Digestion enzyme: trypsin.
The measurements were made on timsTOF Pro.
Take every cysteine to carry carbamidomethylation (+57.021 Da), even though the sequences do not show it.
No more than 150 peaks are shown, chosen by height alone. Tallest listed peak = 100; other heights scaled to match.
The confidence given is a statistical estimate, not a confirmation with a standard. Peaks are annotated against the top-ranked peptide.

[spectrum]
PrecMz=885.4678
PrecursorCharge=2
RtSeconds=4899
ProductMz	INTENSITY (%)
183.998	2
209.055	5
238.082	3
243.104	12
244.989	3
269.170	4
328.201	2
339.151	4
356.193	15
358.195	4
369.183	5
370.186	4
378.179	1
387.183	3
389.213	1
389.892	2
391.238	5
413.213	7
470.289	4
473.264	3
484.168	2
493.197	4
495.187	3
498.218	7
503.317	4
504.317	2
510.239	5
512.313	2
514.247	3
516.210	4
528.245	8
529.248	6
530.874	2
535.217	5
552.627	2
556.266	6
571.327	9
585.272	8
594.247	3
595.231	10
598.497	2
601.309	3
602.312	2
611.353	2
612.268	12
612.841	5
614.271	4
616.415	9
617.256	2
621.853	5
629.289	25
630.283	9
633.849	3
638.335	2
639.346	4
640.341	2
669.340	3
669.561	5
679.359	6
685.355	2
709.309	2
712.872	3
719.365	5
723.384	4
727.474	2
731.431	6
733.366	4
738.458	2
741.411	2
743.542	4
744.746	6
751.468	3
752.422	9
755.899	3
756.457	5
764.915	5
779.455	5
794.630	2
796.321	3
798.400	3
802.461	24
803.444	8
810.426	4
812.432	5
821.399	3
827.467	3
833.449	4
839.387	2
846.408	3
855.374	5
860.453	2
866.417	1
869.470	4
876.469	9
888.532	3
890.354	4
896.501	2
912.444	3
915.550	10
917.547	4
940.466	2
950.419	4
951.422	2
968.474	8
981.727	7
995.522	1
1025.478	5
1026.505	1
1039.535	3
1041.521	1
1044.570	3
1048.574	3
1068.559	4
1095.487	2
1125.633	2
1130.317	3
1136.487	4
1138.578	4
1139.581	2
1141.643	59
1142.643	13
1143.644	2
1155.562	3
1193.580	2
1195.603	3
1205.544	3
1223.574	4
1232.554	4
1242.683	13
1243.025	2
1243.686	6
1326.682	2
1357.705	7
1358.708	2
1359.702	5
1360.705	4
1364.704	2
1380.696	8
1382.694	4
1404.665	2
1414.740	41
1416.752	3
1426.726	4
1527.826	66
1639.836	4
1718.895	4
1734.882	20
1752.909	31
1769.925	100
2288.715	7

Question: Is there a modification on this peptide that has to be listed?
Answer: No modification to report.

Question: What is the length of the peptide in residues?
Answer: 17 residues.

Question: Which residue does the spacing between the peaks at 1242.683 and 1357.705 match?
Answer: The difference is 115.022, which corresponds to aspartate (D), residue mass 115.027.

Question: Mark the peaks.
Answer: 503.317 is y5+; 616.415 is y6+ +L; 731.431 is y7+ +D; 802.461 is y8+ +A; 915.550 is y9+ +I; 1141.643 is y11+ +PE; 571.327 is y11++; 1242.683 is y12+ +T; 621.853 is y12++; 1357.705 is y13+ +D; 679.359 is y13++; 1414.740 is y14+ +G; 1527.826 is y15+ +L; 243.104 is b2+ +NQ; 356.193 is b3+ +L; 413.213 is b4+ +G; 528.245 is b5+ +D; 629.289 is b6+ +T; 855.374 is b8+ +PE; 968.474 is b9+ +I; 1380.696 is b13+; 612.841 is y12-H2O++; 755.899 is y15-NH3++; 510.239 is b5-H2O+; 612.268 is b6-NH3+; 709.309 is b7-NH3+; 328.201 is a3+; 940.466 is a9+; 876.469 is parent-H2O++; 1769.925 is parent+; 504.317 is y5+ M+1; 1142.643 is y11+ M+1; 1143.644 is y11+ M+2; 1243.686 is y12+ M+1; 1358.708 is y13+ M+1

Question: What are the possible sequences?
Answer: NQLGDTPEIADLIGSVK (0.99)

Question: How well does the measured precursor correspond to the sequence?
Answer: The calculated m/z equals 885.4676; accordingly, the error equals +0.2 ppm.

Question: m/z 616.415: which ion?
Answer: It is y6+ at m/z 616.415: the last 6 residues (LIGSVK), charge 1+.

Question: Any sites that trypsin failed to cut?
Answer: No site was missed.

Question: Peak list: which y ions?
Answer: y5, y6, y7, y8, y9, y11, y12, y13, y14 and y15.